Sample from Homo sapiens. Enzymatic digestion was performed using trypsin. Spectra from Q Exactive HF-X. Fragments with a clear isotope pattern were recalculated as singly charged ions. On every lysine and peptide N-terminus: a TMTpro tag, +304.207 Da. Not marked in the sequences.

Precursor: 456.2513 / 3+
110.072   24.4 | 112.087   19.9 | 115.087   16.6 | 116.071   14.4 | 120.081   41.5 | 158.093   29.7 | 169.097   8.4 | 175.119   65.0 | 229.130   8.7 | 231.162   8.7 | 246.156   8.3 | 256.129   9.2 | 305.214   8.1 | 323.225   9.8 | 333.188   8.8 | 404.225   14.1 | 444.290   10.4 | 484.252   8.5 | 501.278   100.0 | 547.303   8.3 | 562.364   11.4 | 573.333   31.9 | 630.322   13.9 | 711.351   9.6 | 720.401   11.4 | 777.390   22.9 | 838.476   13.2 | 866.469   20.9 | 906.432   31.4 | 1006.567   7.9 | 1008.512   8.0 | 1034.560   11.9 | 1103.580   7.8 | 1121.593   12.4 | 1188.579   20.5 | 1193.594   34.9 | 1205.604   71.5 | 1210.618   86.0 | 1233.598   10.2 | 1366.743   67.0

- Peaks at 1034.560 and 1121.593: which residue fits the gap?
  The spacing comes out at 87.033. That corresponds to serine (S), residue mass 87.032.

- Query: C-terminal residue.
  The residue is arginine (R).

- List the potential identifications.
  REFEPASAR
Probability correct: 0.99

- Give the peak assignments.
  - imm R-NH3, 112.087
- imm F, 120.081
- y1-NH3, 158.093
- int(PA), 169.097
- y1, 175.119
- y2-NH3, 229.130
- b1++, 231.162
- y2, 246.156
- int(PAS), 256.129
- cleaved tag, 305.214
- y3, 333.188
- y4, 404.225
- y5-NH3, 484.252
- y5, 501.278
- a2, 562.364
- b2-NH3, 573.333
- y6, 630.322
- b3-NH3, 720.401
- y7, 777.390
- a4, 838.476
- b4, 866.469
- y8, 906.432
- a6, 1006.567
- b6, 1034.560
- b7-H2O, 1103.580
- b7, 1121.593
- prec, 1366.743